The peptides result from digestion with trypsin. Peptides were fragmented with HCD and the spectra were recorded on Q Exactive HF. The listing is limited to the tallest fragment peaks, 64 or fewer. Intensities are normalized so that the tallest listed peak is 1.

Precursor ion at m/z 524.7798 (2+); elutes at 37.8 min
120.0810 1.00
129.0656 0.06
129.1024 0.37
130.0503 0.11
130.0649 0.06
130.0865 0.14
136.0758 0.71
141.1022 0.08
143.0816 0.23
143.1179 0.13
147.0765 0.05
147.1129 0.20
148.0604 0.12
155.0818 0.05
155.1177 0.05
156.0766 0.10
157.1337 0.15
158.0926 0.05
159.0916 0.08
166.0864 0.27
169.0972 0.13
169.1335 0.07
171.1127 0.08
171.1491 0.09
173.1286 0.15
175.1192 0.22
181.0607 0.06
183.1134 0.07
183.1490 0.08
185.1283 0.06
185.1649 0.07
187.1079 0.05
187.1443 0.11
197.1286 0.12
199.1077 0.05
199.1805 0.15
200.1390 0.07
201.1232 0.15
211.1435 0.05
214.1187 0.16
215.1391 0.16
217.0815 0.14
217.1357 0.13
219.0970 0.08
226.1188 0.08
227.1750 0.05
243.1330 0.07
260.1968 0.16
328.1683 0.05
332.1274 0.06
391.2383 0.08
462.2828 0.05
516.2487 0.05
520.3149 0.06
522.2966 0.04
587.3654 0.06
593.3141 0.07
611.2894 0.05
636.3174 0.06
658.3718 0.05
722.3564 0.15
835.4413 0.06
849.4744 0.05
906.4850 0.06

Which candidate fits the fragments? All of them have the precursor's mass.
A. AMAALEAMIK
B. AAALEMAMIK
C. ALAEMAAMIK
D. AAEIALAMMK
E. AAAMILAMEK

Select B (AAALEMAMIK). Count the b and y ions that match: 4 for A, 9 for B, 6 for C, 4 for D and 5 for E.

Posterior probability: 0.99
Annotated peaks:
* 147.11 = y1
* 260.20 = y2
* 391.24 = y3
* 593.31 = y5
* 722.36 = y6
* 835.44 = y7
* 906.49 = y8
* 143.08 = b2
* 214.12 = b3
* 129.10 = y1-H2O
* 130.09 = y1-NH3